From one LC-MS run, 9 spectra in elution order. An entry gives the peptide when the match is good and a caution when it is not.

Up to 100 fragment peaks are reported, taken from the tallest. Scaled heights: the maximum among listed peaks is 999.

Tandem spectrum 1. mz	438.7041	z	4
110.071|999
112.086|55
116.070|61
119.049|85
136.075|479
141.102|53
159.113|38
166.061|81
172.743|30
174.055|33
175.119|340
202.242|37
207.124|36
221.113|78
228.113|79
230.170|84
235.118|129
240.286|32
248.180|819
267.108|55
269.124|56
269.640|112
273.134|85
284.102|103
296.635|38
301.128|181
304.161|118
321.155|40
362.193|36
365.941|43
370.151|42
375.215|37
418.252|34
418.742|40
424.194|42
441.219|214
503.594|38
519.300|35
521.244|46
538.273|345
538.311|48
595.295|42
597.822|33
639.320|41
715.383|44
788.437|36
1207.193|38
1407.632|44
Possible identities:
  (tmt)-YHS(ph)VSTETPHER (speculative, 30%)
  (tmt)-YHSVS(ph)TETPHER (speculative, 20%)
  (tmt)-Y(ph)HSVSTETPHER (speculative, 20%)
  (tmt)-YHSVST(ph)ETPHER (speculative, 15%)
Localization is not certain.
What each peak is under the best match:
175.119 → y(1) +R
304.161 → y(2) +E
441.219 → y(3) +H
221.113 → y(3)++
538.273 → y(4) +P
269.640 → y(4)++
639.320 → y(5) +T
424.194 → y(3)-NH3
521.244 → y(4)-NH3
207.124 → PH-CO internal
235.118 → PH internal
267.108 → HE internal
110.071 → imm. H
112.086 → imm. R-NH3
136.075 → imm. Y
230.170 → tag ion

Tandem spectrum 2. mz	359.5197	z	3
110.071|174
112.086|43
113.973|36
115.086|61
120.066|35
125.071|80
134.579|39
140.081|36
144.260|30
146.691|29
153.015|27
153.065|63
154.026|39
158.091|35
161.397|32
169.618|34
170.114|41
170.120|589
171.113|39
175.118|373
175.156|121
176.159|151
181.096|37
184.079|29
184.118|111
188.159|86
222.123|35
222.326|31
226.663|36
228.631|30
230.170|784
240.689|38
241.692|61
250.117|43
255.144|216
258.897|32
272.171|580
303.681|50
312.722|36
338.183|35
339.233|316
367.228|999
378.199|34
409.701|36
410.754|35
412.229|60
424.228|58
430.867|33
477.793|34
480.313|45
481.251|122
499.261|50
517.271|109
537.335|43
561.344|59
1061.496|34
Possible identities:
  (tmt)-HLGS(ph)TPR (fair, 80%)
  (tmt)-HLGST(ph)PR (speculative, 15%)
Localization is not certain.
What each peak is under the best match:
175.118 → y(1) +R
272.171 → y(2) +P
367.228 → b(1) +(tmt)-H
184.118 → b(1)++
480.313 → b(2) +L
537.335 → b(3) +G
158.091 → y(1)-NH3
255.144 → y(2)-NH3
499.261 → y(5)-H3PO4
303.681 → b(4)-H3PO4++
339.233 → a(1)
171.113 → LG internal
110.071 → imm. H
112.086 → imm. R-NH3
230.170 → tag ion

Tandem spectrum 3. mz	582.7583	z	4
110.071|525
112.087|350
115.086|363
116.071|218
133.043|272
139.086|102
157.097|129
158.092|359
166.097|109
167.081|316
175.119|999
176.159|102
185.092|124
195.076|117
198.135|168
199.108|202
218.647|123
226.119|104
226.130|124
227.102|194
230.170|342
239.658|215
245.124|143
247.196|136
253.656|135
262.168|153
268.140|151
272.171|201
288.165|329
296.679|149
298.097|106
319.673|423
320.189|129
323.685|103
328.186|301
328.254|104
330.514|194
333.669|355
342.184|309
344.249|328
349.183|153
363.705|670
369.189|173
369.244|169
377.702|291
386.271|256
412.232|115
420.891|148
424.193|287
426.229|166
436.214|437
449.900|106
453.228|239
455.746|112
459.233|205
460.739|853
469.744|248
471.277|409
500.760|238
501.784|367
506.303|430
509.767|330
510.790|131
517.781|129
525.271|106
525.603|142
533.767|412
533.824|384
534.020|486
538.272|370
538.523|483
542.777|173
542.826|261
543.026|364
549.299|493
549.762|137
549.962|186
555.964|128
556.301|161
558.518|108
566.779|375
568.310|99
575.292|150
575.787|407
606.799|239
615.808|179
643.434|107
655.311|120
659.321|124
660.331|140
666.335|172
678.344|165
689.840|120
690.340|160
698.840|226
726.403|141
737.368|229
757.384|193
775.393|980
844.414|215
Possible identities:
  (tmt)-RHC(cam)APS(ph)PDRS(ph)PELSSSR (firm, 99%)
Chemical formula: C85[13C]4H149N30[15N]O36P2S
What each peak is:
175.119 → y(1) +R
349.183 → y(3) +SS
436.214 → y(4) +S
549.299 → y(5) +L
678.344 → y(6) +E
775.393 → y(7) +P
386.271 → b(1) +(tmt)-R
262.168 → b(2)++ +H
342.184 → b(3)++ +C(cam)
377.702 → b(4)++ +A
426.229 → b(5)++ +P
158.092 → y(1)-NH3
245.124 → y(2)-NH3
660.331 → y(6)-H2O
757.384 → y(7)-H2O
844.414 → y(8)-H3PO4
500.760 → y(9)-H3PO4++
606.799 → y(11)-H3PO4++
506.303 → b(2)-NH3
253.656 → b(2)-NH3++
666.335 → b(3)-NH3
333.669 → b(3)-NH3++
737.368 → b(4)-NH3
369.189 → b(4)-NH3++
460.739 → b(6)-H3PO4++
566.779 → b(8)-H3PO4++
110.071 → imm. H
112.087 → imm. R-NH3
133.043 → imm. C(cam)
230.170 → tag ion

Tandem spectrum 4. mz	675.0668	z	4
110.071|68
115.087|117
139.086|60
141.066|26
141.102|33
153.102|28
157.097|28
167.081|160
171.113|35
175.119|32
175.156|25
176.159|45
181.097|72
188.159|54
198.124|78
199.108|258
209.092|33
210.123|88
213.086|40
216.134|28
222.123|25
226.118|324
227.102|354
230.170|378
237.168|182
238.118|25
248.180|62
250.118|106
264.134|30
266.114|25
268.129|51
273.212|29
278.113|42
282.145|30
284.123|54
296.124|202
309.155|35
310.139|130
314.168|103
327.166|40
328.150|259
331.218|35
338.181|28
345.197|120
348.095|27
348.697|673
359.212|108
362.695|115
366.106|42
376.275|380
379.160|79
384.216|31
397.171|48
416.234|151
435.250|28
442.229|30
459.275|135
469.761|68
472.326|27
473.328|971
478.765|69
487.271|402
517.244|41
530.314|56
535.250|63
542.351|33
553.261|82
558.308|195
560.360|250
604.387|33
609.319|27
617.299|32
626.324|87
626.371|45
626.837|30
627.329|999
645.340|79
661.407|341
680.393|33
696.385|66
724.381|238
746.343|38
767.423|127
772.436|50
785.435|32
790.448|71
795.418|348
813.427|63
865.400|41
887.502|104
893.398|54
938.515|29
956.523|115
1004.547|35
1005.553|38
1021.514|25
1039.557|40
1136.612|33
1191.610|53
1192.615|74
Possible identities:
  (tmt)-EGAAS(ph)PAPETPQPTS(ph)PETSPK(tmt) (fair, 80%)
  (tmt)-EGAASPAPET(ph)PQPTS(ph)PETSPK(tmt) (speculative, 10%)
  (tmt)-EGAAS(ph)PAPET(ph)PQPTSPETSPK(tmt) (speculative, 5%)
Localization is not certain.
What each peak is under the best match:
376.275 → y(1) +K(tmt)
473.328 → y(2) +P
237.168 → y(2)++
560.360 → y(3) +S
661.407 → y(4) +T
790.448 → y(5) +E
887.502 → y(6) +P
359.212 → b(1) +(tmt)-E
416.234 → b(2) +G
487.271 → b(3) +A
558.308 → b(4) +A
893.398 → b(7) +S(ph)PA
542.351 → y(3)-H2O
772.436 → y(5)-H2O
435.250 → y(6)-H2O++
956.523 → y(7)-H3PO4
478.765 → y(7)-H3PO4++
627.329 → b(5)-H3PO4
724.381 → b(6)-H3PO4
795.418 → b(7)-H3PO4
1021.514 → b(9)-H3PO4
331.218 → a(1)
459.275 → a(3)
530.314 → a(4)
865.400 → a(7)
171.113 → TP-CO internal
181.097 → TP-H2O internal
198.124 → PQ-CO internal
199.108 → TP internal
209.092 → PE-H2O internal
226.118 → PQ internal
227.102 → PE internal
309.155 → TPQ-H2O internal
310.139 → PET-H2O internal
327.166 → TPQ internal
328.150 → PET internal
348.095 → PTS(ph)-H2O internal
366.106 → PTS(ph) internal
553.261 → PETPQ internal
230.170 → tag ion

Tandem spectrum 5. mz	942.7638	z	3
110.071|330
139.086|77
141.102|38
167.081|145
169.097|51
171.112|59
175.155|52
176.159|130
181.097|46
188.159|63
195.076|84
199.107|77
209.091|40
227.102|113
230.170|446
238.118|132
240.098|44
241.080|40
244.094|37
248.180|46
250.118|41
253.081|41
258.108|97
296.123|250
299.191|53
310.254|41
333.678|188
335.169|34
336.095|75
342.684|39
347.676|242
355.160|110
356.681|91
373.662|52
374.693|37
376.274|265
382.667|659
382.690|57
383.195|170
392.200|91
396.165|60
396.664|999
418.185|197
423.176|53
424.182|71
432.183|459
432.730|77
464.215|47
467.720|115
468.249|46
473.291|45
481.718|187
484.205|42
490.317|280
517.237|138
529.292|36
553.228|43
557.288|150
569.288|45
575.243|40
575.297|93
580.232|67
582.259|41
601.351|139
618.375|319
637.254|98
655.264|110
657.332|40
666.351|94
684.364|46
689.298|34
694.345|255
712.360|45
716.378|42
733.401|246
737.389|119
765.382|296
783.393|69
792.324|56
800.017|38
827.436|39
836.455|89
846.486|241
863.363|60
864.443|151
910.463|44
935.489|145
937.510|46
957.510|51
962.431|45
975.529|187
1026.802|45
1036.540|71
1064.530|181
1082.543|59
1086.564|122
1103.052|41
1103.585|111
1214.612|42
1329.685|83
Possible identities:
  (tmt)-S(ph)GGSGHAVAEPAS(ph)PEQELDQNK(tmt) (firm, 98%)
Chemical formula: C106[13C]8H184N30[15N]2O47P2
What each peak is:
376.274 → y(1) +K(tmt)
490.317 → y(2) +N
618.375 → y(3) +Q
733.401 → y(4) +D
846.486 → y(5) +L
975.529 → y(6) +E
1103.585 → y(7) +Q
1329.685 → y(9) +PE
655.264 → b(5)
792.324 → b(6) +H
396.664 → b(6)++
863.363 → b(7) +A
432.183 → b(7)++
962.431 → b(8) +V
481.718 → b(8)++
517.237 → b(9)++ +A
473.291 → y(2)-NH3
601.351 → y(3)-NH3
716.378 → y(4)-NH3
957.510 → y(6)-H2O
1086.564 → y(7)-NH3
1214.612 → y(8)-H2O
580.232 → b(4)-H2O
557.288 → b(5)-H3PO4
637.254 → b(5)-H2O
694.345 → b(6)-H3PO4
347.676 → b(6)-H3PO4++
765.382 → b(7)-H3PO4
383.195 → b(7)-H3PO4++
423.176 → b(7)-H2O++
864.443 → b(8)-H3PO4
432.730 → b(8)-H3PO4++
935.489 → b(9)-H3PO4
468.249 → b(9)-H3PO4++
1064.530 → b(10)-H3PO4
141.102 → PA-CO internal
169.097 → PA internal
171.112 → AV internal
199.107 → EP-CO internal
209.091 → EP-H2O internal
227.102 → EP internal
240.098 → EQ-H2O internal
244.094 → DQ internal
258.108 → EQ internal
336.095 → PAS(ph) internal
355.160 → PEQ internal
484.205 → PEQE internal
110.071 → imm. H
230.170 → tag ion

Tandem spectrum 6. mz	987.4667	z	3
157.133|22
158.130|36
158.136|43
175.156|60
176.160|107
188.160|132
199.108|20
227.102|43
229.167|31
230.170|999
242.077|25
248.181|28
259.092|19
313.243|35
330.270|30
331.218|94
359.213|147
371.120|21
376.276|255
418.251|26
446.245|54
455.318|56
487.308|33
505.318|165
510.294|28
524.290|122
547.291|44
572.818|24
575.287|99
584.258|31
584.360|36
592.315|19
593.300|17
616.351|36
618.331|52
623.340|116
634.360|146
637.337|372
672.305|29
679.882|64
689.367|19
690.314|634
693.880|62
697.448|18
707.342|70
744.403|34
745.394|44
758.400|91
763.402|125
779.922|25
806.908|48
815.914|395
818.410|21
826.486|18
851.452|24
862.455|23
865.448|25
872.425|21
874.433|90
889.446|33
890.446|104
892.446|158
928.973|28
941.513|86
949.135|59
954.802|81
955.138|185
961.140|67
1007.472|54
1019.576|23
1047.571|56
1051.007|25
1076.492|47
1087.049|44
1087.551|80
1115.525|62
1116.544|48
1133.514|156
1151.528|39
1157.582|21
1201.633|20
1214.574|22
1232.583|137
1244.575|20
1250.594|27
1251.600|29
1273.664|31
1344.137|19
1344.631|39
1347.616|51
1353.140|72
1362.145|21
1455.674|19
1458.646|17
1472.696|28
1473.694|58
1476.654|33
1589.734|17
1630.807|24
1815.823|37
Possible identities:
  (tmt)-ESEDK(tmt)PEIEDVGS(ph)DEEEEK(tmt) (firm, 99%)
Chemical formula: C112[13C]12H198N24[15N]3O53P
What each peak is:
376.276 → y(1) +K(tmt)
505.318 → y(2) +E
634.360 → y(3) +E
763.402 → y(4) +E
892.446 → y(5) +E
1007.472 → y(6) +D
359.213 → b(1) +(tmt)-E
446.245 → b(2) +S
575.287 → b(3) +E
690.314 → b(4) +D
1047.571 → b(5) +K(tmt)
524.290 → b(5)++
572.818 → b(6)++ +P
1273.664 → b(7) +E
637.337 → b(7)++
693.880 → b(8)++ +I
758.400 → b(9)++ +E
1630.807 → b(10) +D
815.914 → b(10)++
865.448 → b(11)++ +V
487.308 → y(2)-H2O
616.351 → y(3)-H2O
745.394 → y(4)-H2O
874.433 → y(5)-H2O
1076.492 → y(7)-H3PO4
1133.514 → y(8)-H3PO4
1232.583 → y(9)-H3PO4
1347.616 → y(10)-H3PO4
1476.654 → y(11)-H3PO4
1589.734 → y(12)-H3PO4
1815.823 → y(14)-H3PO4
1087.049 → y(15)-H3PO4++
672.305 → b(4)-H2O
806.908 → b(10)-H2O++
331.218 → a(1)
418.251 → a(2)
547.291 → a(3)
1019.576 → a(5)
954.802 → precursor-H3PO4+++
199.108 → PE-CO internal
227.102 → PE internal
259.092 → EE internal
455.318 → K(tmt)P internal
584.258 → PEIED internal
584.360 → K(tmt)PE internal
689.367 → SEDK(tmt) internal
697.448 → K(tmt)PEI internal
230.170 → tag ion
955.138 → precursor-H3PO4+++ M+1
1087.551 → y(15)-H3PO4++ M+1

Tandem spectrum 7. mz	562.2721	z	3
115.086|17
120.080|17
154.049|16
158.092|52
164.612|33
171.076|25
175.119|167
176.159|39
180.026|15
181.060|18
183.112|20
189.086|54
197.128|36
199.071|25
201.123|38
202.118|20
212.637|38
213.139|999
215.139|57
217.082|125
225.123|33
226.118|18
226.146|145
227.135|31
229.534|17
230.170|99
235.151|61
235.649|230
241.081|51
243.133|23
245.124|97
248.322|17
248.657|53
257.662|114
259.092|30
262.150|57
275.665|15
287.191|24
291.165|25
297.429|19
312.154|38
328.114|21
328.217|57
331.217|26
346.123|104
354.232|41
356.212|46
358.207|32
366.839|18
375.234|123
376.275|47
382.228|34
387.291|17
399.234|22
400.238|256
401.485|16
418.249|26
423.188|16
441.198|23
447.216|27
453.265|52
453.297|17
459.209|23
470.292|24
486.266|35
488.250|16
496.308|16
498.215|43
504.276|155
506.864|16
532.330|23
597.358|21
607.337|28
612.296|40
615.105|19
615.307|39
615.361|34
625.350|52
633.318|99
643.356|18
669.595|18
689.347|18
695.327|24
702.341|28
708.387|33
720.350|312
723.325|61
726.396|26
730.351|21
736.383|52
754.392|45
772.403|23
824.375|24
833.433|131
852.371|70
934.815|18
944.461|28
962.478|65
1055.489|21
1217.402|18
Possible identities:
  (tmt)-TS(ph)PQELSEELSR (firm, 98%)
Chemical formula: C64[13C]4H115N17[15N]O29P
What each peak is:
175.119 → y(1) +R
262.150 → y(2) +S
375.234 → y(3) +L
504.276 → y(4) +E
633.318 → y(5) +E
720.350 → y(6) +S
833.433 → y(7) +L
962.478 → y(8) +E
331.217 → b(1) +(tmt)-T
498.215 → b(2) +S(ph)
723.325 → b(4) +PQ
852.371 → b(5) +E
158.092 → y(1)-NH3
245.124 → y(2)-NH3
358.207 → y(3)-NH3
486.266 → y(4)-H2O
615.307 → y(5)-H2O
702.341 → y(6)-H2O
944.461 → y(8)-H2O
400.238 → b(2)-H3PO4
625.350 → b(4)-H3PO4
754.392 → b(5)-H3PO4
695.327 → a(4)
824.375 → a(5)
328.114 → SEE-H2O internal
346.123 → SEE internal
459.209 → ELSE internal
230.170 → tag ion

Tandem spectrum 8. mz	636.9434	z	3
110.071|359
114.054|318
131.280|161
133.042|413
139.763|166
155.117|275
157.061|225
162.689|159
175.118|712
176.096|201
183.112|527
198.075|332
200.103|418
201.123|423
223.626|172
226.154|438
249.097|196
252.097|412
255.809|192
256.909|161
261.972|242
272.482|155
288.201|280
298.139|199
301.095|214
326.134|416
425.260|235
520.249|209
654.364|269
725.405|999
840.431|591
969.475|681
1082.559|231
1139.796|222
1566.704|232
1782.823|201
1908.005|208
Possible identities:
  (ac)-ASC(cam)AS(ph)IDIEDATQHLR (fair, 75%)
  (ac)-AS(ph)C(cam)ASIDIEDATQHLR (speculative, 25%)
Localization is not certain.
What each peak is under the best match:
175.118 → y(1) +R
288.201 → y(2) +L
425.260 → y(3) +H
654.364 → y(5) +TQ
725.405 → y(6) +A
840.431 → y(7) +D
969.475 → y(8) +E
1082.559 → y(9) +I
114.054 → b(1) +(ac)-A
110.071 → imm. H
133.042 → imm. C(cam)

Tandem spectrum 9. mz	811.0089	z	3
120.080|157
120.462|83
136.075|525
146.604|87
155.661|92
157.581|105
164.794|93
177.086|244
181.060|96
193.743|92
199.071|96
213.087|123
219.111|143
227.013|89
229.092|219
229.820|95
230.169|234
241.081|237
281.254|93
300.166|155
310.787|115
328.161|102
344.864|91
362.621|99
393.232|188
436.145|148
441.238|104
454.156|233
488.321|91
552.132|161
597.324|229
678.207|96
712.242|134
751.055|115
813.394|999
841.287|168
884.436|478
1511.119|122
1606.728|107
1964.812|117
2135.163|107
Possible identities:
  (tmt)-YFGTDAVPDGS(ph)DEEEVAYTG (tentative, 60%)
  (tmt)-YFGTDAVPDGSDEEEVAY(ph)TG (speculative, 30%)
Localization is not certain.
What each peak is under the best match:
177.086 → y(2) +TG
393.232 → b(1) +(tmt)-Y
597.324 → b(3) +FG
813.394 → b(5) +TD
884.436 → b(6) +A
552.132 → PDGS(ph)D internal
120.080 → imm. F
136.075 → imm. Y
230.169 → tag ion

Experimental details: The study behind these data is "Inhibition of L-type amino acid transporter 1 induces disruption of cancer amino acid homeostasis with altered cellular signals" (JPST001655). In terms of species, the sample is from Homo sapiens. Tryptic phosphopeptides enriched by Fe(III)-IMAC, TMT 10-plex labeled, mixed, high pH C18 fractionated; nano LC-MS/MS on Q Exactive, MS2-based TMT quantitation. Proteolysis was carried out with trypsin. The instrument in this experiment was Q Exactive.